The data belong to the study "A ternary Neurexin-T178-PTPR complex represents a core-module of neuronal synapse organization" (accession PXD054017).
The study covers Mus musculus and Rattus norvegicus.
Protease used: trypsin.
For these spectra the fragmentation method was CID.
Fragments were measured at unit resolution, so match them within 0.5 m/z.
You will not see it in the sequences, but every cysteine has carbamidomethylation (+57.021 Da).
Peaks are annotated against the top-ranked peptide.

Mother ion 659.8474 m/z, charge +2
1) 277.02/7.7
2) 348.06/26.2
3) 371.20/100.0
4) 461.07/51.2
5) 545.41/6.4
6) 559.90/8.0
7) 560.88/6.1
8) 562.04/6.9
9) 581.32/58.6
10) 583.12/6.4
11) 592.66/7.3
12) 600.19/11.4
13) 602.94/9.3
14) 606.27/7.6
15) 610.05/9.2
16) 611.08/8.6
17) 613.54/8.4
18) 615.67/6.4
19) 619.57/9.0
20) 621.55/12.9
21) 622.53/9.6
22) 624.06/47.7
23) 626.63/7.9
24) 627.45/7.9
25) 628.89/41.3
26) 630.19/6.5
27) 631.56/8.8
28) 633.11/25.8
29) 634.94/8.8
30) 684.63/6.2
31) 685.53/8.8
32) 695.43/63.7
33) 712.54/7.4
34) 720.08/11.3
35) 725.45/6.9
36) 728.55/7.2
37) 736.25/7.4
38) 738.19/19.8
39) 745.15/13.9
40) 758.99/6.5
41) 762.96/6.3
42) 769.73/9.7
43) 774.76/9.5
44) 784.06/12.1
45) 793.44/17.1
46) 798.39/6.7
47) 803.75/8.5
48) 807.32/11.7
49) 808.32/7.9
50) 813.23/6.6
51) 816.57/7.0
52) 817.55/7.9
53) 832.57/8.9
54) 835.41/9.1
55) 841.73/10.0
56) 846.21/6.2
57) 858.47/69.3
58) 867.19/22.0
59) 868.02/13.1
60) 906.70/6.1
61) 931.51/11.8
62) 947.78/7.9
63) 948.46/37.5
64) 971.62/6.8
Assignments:
371.20: y3
581.32: y5
695.43: y6
858.47: y7
971.62: y8
277.02: b2
348.06: b3
461.07: b4
624.06: b5
738.19: b6
835.41: b7
948.46: b8
606.27: b5-H2O
931.51: b8-NH3
Leading candidate: [Formyl]-TM[Oxidation]ALYNPIPVR (prob. 85%)
Elemental formula: C59H95N15O17S | Calculated monoisotopic mass: 1317.6751 Da | Mass error: +3.9 ppm | Stretches of unproven order: T1-M2, P9-R11